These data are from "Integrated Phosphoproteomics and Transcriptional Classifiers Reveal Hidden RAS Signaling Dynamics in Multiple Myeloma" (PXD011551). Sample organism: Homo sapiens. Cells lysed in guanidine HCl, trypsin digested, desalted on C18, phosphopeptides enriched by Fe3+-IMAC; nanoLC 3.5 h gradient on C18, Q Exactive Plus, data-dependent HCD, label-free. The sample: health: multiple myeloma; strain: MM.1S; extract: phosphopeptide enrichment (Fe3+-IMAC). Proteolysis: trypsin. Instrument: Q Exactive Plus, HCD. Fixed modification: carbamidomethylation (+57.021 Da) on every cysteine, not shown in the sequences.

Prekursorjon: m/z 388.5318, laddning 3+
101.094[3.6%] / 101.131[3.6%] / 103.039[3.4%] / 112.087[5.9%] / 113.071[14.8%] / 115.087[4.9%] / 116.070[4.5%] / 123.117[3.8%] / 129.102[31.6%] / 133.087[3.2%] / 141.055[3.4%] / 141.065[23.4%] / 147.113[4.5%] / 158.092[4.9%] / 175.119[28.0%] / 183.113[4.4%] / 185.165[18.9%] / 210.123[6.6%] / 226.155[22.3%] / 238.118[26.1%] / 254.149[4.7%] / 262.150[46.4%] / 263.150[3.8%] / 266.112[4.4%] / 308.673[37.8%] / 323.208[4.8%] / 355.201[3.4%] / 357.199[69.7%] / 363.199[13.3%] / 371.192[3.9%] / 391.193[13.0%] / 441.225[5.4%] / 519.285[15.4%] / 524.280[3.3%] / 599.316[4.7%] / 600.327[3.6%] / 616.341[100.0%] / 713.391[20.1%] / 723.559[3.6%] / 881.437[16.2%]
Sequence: VLS(ph)APPKESR [very high]
Modifications: phosphorylation on S3 | Chemical formula: C47H83N14O18P | Bond coverage: 6 of 9 | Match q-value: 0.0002 | Protein: RAS protein activator like-3 (RASAL3, Q86YV0) | Species: Homo sapiens | Order not fixed by the main ion series: V1-A4
Peak assignments:
101.094[3.6%] unknown / 101.131[3.6%] unknown / 103.039[3.4%] unknown / 112.087[5.9%] imm(R-NH3) / 113.071[14.8%] unknown / 115.087[4.9%] unknown / 116.070[4.5%] unknown / 123.117[3.8%] unknown / 129.102[31.6%] unknown / 133.087[3.2%] unknown / 141.055[3.4%] unknown / 141.065[23.4%] unknown / 147.113[4.5%] unknown / 158.092[4.9%] y1-NH3 / 175.119[28.0%] y1 / 183.113[4.4%] unknown / 185.165[18.9%] a2 / 210.123[6.6%] unknown / 226.155[22.3%] internal PK / 238.118[26.1%] unknown / 254.149[4.7%] unknown / 262.150[46.4%] y2 / 263.150[3.8%] unknown / 266.112[4.4%] unknown / 308.673[37.8%] y5^2+ / 323.208[4.8%] internal PPK / 355.201[3.4%] unknown / 357.199[69.7%] y6^2+ / 363.199[13.3%] unknown / 371.192[3.9%] unknown / 391.193[13.0%] y3 / 441.225[5.4%] unknown / 519.285[15.4%] y4 / 524.280[3.3%] unknown / 599.316[4.7%] y5-NH3 / 600.327[3.6%] unknown / 616.341[100.0%] y5 / 713.391[20.1%] y6 / 723.559[3.6%] unknown / 881.437[16.2%] unknown